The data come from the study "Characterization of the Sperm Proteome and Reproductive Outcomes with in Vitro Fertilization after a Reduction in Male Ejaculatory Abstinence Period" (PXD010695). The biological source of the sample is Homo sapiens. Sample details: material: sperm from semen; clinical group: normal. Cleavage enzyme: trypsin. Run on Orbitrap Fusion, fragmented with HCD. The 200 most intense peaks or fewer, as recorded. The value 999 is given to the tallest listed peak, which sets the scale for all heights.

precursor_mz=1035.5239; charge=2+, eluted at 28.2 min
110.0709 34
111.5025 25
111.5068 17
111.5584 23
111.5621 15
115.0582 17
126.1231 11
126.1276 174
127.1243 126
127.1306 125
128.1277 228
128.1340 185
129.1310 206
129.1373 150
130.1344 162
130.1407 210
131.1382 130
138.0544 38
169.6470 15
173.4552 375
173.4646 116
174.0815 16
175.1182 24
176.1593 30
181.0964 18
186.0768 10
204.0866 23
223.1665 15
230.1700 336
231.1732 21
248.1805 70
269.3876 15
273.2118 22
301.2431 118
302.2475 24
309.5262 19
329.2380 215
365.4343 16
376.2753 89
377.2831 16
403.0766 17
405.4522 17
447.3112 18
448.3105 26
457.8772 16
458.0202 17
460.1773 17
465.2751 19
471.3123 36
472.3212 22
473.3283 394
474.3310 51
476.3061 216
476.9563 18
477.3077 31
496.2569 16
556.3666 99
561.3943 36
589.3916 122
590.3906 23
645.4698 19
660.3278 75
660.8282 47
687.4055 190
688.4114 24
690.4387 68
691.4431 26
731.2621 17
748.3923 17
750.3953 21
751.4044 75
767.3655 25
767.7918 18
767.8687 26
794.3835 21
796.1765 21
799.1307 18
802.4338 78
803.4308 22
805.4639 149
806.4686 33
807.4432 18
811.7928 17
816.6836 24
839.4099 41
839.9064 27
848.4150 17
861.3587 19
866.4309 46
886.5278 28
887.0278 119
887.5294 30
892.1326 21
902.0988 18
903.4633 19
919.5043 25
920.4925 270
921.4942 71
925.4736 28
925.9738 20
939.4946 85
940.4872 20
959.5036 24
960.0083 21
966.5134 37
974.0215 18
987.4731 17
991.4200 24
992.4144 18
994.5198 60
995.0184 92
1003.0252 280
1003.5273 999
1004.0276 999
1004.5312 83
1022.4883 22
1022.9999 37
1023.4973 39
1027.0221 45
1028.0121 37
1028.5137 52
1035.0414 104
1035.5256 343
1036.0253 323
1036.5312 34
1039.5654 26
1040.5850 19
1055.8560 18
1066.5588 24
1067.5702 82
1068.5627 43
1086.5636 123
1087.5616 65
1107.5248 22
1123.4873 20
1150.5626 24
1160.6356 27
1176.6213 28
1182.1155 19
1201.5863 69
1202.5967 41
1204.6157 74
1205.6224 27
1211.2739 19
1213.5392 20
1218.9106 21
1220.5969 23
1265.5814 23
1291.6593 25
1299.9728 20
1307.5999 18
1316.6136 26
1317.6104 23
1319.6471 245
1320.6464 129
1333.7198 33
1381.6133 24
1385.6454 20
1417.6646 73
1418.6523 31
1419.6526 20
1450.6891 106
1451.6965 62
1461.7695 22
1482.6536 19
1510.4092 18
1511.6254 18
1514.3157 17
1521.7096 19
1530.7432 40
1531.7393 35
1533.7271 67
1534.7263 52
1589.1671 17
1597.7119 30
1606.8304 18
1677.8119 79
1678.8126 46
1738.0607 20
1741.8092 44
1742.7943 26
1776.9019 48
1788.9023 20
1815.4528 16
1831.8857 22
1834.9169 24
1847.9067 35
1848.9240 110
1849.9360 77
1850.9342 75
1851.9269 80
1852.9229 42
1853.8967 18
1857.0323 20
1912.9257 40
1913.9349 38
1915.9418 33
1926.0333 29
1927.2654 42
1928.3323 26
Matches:
1) (tmt)-VFITDDFHDMM(ox)PK(tmt) [95%]
Mods: a TMT 6/10/11-plex tag on the N-terminus, oxidation on M11 and a TMT 6/10/11-plex tag on K13; Cleavages seen: 12 of 12; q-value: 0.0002
Annotated peaks: 376.2753 [y1 +K(tmt)], 473.3283 [y2 +P], 751.4044 [y4 +MM(ox)], 866.4309 [y5 +D], 1150.5626 [y7 +FH], 1265.5814 [y8 +D], 1741.8092 [y12], 329.2380 [b1 +(tmt)-V], 476.3061 [b2 +F], 589.3916 [b3 +I], 690.4387 [b4 +T], 805.4639 [b5 +D], 920.4925 [b6 +D], 1067.5702 [b7 +F], 1204.6157 [b8 +H], 1319.6471 [b9 +D], 660.3278 [b9^2], 1450.6891 [b10 +M], 1597.7119 [b11 +M(ox)], 556.3666 [y3-64], 687.4055 [y4-64], 802.4338 [y5-64], 848.4150 [y5-18], 939.4946 [y6-64], 1086.5636 [y7-64], 1201.5863 [y8-64], 1316.6136 [y9-64], 1417.6646 [y10-64], 1530.7432 [y11-64], 1677.8119 [y12-64], 1533.7271 [b11-64], 301.2431 [a1], 448.3105 [a2], 561.3943 [a3], 1039.5654 [a7], 1176.6213 [a8], 1291.6593 [a9], 1003.5273 [precursor-64^2], 1027.0221 [precursor-17^2], 1035.5256 [precursor^2], 110.0709 [imm. H], 230.1700 [whole tag], 126.1231 [tag reporter], 126.1276 [tag reporter], 127.1243 [tag reporter], 127.1306 [tag reporter], 128.1277 [tag reporter], 128.1340 [tag reporter], 129.1310 [tag reporter], 129.1373 [tag reporter], 130.1344 [tag reporter], 130.1407 [tag reporter], 131.1382 [tag reporter], 231.1732 [whole tag 13C], 302.2475 [a1 13C], 474.3310 [y2 13C], 477.3077 [b2 13C], 590.3906 [b3 13C], 660.8282 [b9^2 13C], 688.4114 [y4-64 13C], 691.4431 [b4 13C], 803.4308 [y5-64 13C], 806.4686 [b5 13C], 921.4942 [b6 13C], 1004.0276 [precursor-64^2 13C], 1004.5312 [precursor-64^2 13C2], 1036.0253 [precursor^2 13C], 1036.5312 [precursor^2 13C2], 1087.5616 [y7-64 13C], 1202.5967 [y8-64 13C], 1205.6224 [b8 13C], 1317.6104 [y9-64 13C], 1320.6464 [b9 13C], 1451.6965 [b10 13C], 1531.7393 [y11-64 13C], 1534.7263 [b11-64 13C], 1678.8126 [y12-64 13C]